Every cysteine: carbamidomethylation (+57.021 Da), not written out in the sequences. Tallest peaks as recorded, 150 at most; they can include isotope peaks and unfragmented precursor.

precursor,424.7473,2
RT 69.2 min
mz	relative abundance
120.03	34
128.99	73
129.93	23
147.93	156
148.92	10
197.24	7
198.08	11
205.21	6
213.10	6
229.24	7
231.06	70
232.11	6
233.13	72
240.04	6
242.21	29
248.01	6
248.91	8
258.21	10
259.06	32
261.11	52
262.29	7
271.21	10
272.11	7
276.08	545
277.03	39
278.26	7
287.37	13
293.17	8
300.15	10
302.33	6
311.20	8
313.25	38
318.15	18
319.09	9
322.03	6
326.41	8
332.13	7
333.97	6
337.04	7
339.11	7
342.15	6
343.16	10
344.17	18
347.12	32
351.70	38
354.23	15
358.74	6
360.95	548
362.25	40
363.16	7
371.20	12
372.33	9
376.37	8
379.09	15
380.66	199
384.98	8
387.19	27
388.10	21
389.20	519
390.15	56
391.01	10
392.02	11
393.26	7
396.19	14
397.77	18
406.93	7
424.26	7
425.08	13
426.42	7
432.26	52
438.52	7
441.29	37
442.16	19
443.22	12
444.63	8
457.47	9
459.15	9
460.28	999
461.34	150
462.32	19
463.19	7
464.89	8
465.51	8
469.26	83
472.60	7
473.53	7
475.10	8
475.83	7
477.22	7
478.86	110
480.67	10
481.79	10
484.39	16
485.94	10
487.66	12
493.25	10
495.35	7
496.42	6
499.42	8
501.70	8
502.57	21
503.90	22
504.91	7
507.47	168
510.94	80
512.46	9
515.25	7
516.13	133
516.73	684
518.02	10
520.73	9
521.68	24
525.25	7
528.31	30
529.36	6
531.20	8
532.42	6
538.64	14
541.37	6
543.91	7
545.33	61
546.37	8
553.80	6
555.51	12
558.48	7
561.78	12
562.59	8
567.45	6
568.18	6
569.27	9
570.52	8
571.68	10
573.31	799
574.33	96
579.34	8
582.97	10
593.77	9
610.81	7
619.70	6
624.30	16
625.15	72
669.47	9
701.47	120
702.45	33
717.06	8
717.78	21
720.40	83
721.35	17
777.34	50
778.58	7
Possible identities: {"AGFIAIKE": "very high, 99%"}
Molecular formula: C40H65N9O11; Calculated monoisotopic mass: 847.4804 Da; Intensity explained: 57%; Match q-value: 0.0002; Source protein: Probable 26S proteasome subunit rpt4 (rpt4, O74445); Protein positions: 349-356; Species: Schizosaccharomyces pombe
Peak assignments:
ion	m/z
immonium F	120.03
b2	128.99
y1	147.93
y2 or b3	276.08
y6(2+)	360.95
y3 or b4	389.20
a5	432.26
y4	460.28
y4 M+1	461.34
a6	545.33
y5	573.31
y5 M+1	574.33
b7	701.47
y6	720.40
y6 M+1	721.35
y7	777.34

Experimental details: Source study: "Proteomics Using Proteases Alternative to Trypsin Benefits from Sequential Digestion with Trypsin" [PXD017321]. The sample was taken from Schizosaccharomyces pombe OY26. Sample conditions: strain: oy26; material: whole cell lysate; extract: in-gel digest with GluC. Digestion enzyme: Glu-C. Mass spectrometer LTQ Orbitrap Elite, fragmentation CID. Expect fragment mass errors of up to 0.5 m/z.